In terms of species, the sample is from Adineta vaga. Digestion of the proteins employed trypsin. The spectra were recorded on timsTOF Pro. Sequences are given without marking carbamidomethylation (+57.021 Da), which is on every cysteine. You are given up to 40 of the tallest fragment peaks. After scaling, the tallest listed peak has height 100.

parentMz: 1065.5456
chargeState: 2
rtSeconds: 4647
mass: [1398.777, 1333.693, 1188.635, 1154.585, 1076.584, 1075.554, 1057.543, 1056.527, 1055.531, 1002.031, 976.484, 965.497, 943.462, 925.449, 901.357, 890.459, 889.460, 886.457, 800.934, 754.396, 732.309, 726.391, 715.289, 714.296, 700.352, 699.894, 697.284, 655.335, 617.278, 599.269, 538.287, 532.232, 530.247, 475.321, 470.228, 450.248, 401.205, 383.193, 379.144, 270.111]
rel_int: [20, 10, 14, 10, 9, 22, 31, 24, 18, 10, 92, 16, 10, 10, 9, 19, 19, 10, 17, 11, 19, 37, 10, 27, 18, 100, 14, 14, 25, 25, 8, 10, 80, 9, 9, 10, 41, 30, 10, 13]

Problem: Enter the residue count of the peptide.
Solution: Residue count: 19.

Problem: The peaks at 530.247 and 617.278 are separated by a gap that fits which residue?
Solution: Peak-to-peak difference 87.031; matches serine (S), residue mass 87.032.

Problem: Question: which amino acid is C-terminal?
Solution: R (arginine).

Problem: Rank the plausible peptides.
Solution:
1. [Acetyl]-SASLESDPILVSYHDSIVR, probability 0.99

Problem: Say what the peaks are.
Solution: {"270.111": "b3-H2O", "383.193": "b4-H2O", "401.205": "b4", "530.247": "b5", "538.287": "y9 2+", "599.269": "b6-H2O", "617.278": "b6", "699.894": "y12 2+", "714.296": "b7-H2O", "726.391": "y6", "732.309": "b7", "800.934": "y14 2+", "889.460": "y7", "890.459": "y7 M+1", "965.497": "y17 2+", "976.484": "y8", "1055.531": "b10", "1056.527": "precursor-H2O 2+", "1057.543": "y9-H2O", "1075.554": "y9", "1154.585": "b11", "1188.635": "y10", "1398.777": "y12"}